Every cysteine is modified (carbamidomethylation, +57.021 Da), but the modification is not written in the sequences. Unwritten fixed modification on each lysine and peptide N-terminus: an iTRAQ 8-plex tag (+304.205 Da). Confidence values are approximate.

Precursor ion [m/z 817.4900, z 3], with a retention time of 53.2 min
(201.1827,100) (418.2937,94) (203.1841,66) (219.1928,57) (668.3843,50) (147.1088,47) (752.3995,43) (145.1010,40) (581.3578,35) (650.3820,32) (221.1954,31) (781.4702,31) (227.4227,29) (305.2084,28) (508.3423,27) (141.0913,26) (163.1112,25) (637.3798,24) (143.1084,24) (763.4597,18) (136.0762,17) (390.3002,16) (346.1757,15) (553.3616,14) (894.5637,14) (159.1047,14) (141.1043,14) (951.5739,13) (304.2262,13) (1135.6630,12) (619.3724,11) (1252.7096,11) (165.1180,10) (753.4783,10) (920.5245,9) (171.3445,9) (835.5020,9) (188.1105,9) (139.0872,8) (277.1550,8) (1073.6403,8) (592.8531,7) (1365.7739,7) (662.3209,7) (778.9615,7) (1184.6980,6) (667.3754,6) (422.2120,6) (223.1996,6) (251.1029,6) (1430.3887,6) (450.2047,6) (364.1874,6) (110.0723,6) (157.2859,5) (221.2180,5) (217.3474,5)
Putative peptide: LYSILGTTLKDEGK [high]
PTMs: only the fixed ones; Formula: C90[13C]21H188N25[15N]3O32; Explained intensity: 45%; Cleavages seen: 10 of 13; Measured neutral mass: 2449.448 Da; Order not fixed by the main ion series: T7-L9, G13-K14
Matched peaks: 136.0762 immonium Y | 251.1029 YS internal | 305.2084 whole tag | 390.3002 a1 | 418.2937 b1 | 508.3423 y2 | 553.3616 a2 | 581.3578 b2 | 592.8531 y5²⁺ | 619.3724 y3-H2O | 637.3798 y3 | 650.3820 b3-H2O | 668.3843 b3 | 752.3995 y4 | 753.4783 a4 | 763.4597 b4-H2O | 778.9615 y9²⁺ | 781.4702 b4 | 835.5020 y10²⁺ | 894.5637 b5 | 951.5739 b6 | 1135.6630 b8-H2O | 1184.6980 y5

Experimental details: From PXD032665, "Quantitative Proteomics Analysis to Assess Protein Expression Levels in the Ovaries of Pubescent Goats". Taxon: Capra hircus. The sample: strain: Anhui white goat; material: ovary; itraq mix: prepubertal and pubertal ovaries. Cleavage enzyme: trypsin. Instrument of acquisition: Q Exactive HF.